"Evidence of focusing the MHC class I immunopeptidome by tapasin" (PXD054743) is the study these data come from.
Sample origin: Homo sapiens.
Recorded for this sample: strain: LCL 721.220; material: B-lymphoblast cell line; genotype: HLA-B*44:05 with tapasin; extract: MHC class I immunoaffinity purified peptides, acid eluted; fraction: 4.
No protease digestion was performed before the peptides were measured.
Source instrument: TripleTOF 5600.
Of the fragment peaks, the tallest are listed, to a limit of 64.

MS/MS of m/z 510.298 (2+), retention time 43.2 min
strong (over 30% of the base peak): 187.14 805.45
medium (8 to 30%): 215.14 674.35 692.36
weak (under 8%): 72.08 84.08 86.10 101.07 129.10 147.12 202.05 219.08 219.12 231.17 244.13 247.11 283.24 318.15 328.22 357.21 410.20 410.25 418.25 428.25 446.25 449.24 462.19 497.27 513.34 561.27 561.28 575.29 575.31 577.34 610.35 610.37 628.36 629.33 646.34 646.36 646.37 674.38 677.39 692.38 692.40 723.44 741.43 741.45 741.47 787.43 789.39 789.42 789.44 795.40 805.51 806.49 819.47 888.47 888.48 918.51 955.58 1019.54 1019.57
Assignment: TILDKAM(ox)VL [0.99]
Modifications: oxidation on M7
Chemical formula: C45H82N10O14S
Theoretical neutral mass: 1018.5733 Da
Intensity explained: 74%
Backbone bonds with an ion: 6 of 8
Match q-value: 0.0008
Protein match: Cullin-3 (CUL3, Q13618)
Residues: 410-418
Labelled peaks: 231.17 [y2], 449.24 [y4], 577.34 [y5], 692.36 [y6], 805.45 [y7], 215.14 [b2], 328.22 [b3], 789.42 [b7], 888.48 [b8], 513.34 [y5-CH4SO], 628.36 [y6-CH4SO], 674.35 [y6-H2O], 741.45 [y7-CH4SO], 787.43 [y7-H2O], 187.14 [a2], 1019.57 [prec], 219.08 [AM(ox) internal], 219.12 [M(ox)V-CO internal], 244.13 [DK internal], 247.11 [M(ox)V internal], 318.15 [AM(ox)V internal], 357.21 [LDK internal], 428.25 [LDKA internal], 86.10 [immonium L/I]